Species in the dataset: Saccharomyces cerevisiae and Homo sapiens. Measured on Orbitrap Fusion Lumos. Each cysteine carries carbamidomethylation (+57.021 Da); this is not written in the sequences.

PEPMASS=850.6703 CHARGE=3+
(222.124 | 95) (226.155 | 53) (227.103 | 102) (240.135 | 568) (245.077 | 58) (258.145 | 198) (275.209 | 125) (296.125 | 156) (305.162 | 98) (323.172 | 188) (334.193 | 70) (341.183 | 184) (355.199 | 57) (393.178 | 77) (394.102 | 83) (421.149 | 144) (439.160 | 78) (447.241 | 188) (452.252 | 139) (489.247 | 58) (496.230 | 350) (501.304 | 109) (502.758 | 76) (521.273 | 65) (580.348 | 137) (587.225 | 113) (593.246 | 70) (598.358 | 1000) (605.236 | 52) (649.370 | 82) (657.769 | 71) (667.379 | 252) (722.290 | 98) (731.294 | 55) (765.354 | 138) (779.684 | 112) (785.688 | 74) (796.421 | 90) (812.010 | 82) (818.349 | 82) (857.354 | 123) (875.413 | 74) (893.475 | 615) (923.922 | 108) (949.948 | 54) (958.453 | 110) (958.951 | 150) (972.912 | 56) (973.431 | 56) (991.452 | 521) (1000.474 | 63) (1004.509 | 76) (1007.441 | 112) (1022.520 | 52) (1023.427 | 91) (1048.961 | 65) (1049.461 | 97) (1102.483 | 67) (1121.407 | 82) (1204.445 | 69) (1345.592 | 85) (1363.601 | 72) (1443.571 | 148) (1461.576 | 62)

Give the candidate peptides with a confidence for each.
EKT(ph)PS(ph)PKEEDEEPES(ph)PPEKK
Conf.: 0.99

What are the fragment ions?
internal PK: 226.155
internal EP: 227.103
b2-H2O+: 240.135
internal ED: 245.077
b2+: 258.145
y2+: 275.209
y6-H3PO4++: 334.193
b3-H3PO4+: 341.183
internal PKE: 355.199
internal PES(ph): 394.102
b3-H2O+: 421.149
b3+: 439.160
y8-H3PO4++: 447.241
internal PPEK: 452.252
y8++: 496.230
y4+: 501.304
y5-H2O+: 580.348
y5+: 598.358
b5-H3PO4+: 605.236
y6-H3PO4+: 667.379
b12-H3PO4++: 731.294
y6+: 765.354
y7-H3PO4+: 796.421
y15-H3PO4++: 875.413
y8-H3PO4+: 893.475
y8+: 991.452
y17-H3PO4++: 1007.441
y9-H3PO4+: 1022.520
y9-H2O+: 1102.483
b12-H3PO4+: 1461.576

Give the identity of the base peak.
You are looking at y5+ at m/z 598.358, which corresponds to the last 5 residues (PPEKK), charge 1+.

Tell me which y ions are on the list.
y2, y4, y5, y6 and y8.